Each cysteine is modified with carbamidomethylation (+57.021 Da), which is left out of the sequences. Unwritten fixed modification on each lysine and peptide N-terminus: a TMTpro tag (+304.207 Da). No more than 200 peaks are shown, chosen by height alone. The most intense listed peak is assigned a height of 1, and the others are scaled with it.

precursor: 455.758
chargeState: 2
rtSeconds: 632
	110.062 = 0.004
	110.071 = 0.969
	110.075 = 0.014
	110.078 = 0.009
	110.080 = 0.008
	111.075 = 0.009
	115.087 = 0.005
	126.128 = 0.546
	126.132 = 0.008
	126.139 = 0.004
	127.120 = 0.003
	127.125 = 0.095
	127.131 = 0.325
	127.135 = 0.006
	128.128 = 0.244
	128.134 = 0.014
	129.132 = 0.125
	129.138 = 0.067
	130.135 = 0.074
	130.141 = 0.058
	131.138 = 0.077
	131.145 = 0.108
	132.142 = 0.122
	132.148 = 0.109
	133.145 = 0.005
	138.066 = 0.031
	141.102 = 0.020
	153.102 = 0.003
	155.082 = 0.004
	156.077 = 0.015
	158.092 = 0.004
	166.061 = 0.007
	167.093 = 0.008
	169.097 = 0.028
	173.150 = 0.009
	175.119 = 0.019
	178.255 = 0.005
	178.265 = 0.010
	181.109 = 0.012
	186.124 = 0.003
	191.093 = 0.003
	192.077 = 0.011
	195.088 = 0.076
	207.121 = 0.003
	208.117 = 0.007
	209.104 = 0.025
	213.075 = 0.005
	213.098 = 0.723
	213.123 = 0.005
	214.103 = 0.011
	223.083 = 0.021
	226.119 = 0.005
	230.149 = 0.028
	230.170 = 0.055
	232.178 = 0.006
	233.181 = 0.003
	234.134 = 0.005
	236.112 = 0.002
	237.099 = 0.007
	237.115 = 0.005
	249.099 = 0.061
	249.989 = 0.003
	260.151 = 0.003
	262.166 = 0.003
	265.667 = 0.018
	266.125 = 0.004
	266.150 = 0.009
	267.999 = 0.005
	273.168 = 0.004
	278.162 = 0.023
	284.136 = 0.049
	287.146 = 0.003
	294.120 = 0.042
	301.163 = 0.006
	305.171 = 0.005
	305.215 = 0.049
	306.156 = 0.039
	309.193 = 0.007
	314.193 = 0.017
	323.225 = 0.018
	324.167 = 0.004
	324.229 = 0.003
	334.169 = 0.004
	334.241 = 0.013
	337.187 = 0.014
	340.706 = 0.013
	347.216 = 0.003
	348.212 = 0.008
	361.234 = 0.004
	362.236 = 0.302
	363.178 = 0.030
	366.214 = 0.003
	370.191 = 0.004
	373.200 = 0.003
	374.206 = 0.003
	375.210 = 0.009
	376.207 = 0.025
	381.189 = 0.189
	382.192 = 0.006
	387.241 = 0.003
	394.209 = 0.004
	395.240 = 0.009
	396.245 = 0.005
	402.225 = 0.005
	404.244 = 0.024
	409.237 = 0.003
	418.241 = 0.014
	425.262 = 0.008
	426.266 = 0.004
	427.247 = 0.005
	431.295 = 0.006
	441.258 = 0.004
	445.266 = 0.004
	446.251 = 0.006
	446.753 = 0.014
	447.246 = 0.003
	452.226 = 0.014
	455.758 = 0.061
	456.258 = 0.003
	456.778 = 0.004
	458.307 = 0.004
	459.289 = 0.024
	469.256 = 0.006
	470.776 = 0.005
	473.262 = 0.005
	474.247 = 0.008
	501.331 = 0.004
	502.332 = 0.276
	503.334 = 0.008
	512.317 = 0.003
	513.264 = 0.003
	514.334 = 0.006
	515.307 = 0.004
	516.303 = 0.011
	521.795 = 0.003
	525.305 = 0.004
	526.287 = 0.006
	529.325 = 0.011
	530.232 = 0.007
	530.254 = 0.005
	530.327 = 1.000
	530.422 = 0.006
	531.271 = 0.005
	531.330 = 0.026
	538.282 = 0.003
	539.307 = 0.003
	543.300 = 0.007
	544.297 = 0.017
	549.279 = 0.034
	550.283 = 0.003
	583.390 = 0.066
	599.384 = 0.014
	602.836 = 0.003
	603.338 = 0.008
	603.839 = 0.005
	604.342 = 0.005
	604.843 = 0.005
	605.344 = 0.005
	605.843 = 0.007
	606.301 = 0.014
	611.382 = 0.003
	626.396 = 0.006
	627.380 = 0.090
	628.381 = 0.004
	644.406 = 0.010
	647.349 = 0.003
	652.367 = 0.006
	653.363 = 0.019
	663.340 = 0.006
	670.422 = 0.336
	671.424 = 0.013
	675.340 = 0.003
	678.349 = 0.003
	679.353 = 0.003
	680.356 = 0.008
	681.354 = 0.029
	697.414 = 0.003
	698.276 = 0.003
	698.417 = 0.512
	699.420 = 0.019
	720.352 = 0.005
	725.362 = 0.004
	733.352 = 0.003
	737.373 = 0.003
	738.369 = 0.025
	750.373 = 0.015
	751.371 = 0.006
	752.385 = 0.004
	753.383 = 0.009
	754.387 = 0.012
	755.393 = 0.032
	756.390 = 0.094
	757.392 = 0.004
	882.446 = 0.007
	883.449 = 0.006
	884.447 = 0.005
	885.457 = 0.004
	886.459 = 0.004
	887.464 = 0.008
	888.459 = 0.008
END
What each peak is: 213.098 = y2, 284.136 = y3, 381.189 = y4, 452.226 = y5, 549.279 = y6, 362.236 = b1, 459.289 = b2, 530.327 = b3, 627.380 = b4, 698.417 = b5, 418.241 = b6++, 195.088 = y2-H2O, 266.125 = y3-H2O, 363.178 = y4-H2O, 512.317 = b3-H2O, 409.237 = b6-H2O++, 334.241 = a1, 431.295 = a2, 502.332 = a3, 599.384 = a4, 670.422 = a5, 446.753 = p-H2O++, 447.246 = p-NH3++, 455.758 = p++, 141.102 = internal-PA-CO, 169.097 = internal-PA, 181.109 = internal-AH-CO, 209.104 = internal-AH, 266.150 = internal-PAP, 306.156 = internal-PAH, 337.187 = internal-PAPA, 474.247 = internal-PAPAH, 110.071 = immonium H, 305.215 = cleaved tag, 126.128 = reporter, 126.132 = reporter, 127.120 = reporter, 127.125 = reporter, 127.131 = reporter, 127.135 = reporter, 128.128 = reporter, 128.134 = reporter, 129.132 = reporter, 129.138 = reporter, 130.135 = reporter, 130.141 = reporter, 131.138 = reporter, 131.145 = reporter, 132.142 = reporter, 132.148 = reporter, 133.145 = reporter, 214.103 = y2 isotope, 382.192 = y4 isotope, 456.258 = p++ isotope, 503.334 = a3 isotope, 531.330 = b3 isotope, 550.283 = y6 isotope, 628.381 = b4 isotope, 671.424 = a5 isotope, 699.420 = b5 isotope
Best match: GPAPAHG (very high, 99%)
PTMs: only the fixed ones
Formula: C34[13C]7H64N10[15N]2O11
Explained intensity: 84%
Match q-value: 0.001
Protein: ATP synthase F(0) complex subunit j, mitochondrial (Atp5mj, P56379)
Position in protein: 50-56
Precursor neutral mass: 909.501 Da
Peptide ends: one end was not made by the enzyme
Residues the ladder does not order: none

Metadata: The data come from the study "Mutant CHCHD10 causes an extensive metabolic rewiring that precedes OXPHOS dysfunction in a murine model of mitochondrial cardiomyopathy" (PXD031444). Material from Mus musculus was analysed. Experimental condition: material: heart. enzyme=trypsin. Fragment spectra were generated by HCD and measured on Orbitrap Fusion Lumos.